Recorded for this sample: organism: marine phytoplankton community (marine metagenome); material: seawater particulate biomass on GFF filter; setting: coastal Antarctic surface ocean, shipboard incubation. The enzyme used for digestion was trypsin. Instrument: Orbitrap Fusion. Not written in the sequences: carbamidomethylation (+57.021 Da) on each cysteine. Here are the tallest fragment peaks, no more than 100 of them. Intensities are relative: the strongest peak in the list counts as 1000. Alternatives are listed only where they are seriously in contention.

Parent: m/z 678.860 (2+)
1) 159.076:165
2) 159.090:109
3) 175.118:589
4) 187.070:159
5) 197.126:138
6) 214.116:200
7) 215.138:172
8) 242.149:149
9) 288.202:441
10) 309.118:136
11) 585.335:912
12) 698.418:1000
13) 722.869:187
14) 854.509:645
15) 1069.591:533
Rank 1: TGEGGTGVLPGE(+14.02)LR
Confidence in the match: probable
Other contenders: none in contention
Modified residues: methylation on E12
Calculated monoisotopic mass: 1355.7045 Da
Intensity explained: 80%
Precursor neutral mass: 1355.705 Da
Order not fixed by the main ion series: T1-G2, G4-T6, G7-V8, P10-E12
Peak annotations:
159.076: b2+
175.118: y1+
187.070: int GE
288.202: y2+
585.335: y5+
698.418: y6+
854.509: y8+
1069.591: y11+